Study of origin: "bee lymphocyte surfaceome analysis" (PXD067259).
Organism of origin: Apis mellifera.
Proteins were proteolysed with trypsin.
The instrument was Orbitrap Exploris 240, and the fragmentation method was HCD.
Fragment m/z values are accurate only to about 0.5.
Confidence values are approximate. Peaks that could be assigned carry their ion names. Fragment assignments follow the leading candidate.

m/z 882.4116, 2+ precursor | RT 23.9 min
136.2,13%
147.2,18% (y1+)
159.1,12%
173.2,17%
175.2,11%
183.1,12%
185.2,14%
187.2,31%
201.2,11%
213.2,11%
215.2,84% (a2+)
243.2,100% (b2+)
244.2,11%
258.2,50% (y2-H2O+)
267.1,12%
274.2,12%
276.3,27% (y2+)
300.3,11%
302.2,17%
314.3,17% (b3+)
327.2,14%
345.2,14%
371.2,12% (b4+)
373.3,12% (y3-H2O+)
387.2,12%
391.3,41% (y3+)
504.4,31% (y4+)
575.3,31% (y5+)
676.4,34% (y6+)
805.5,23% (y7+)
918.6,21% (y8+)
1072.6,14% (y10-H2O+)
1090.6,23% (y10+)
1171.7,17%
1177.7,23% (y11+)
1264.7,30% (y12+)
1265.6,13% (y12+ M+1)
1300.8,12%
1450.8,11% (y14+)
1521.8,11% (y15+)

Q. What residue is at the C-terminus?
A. Lysine [K].

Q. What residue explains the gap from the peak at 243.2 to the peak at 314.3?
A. Subtraction gives 71.1, which matches the residue mass of alanine (A) (71.0).

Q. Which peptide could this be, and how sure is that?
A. IEAGESSGDLETAIDEK
ID confidence: 0.99

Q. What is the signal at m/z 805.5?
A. The m/z 805.5 peak is y7+, meaning the last 7 residues (ETAIDEK), charge 1+.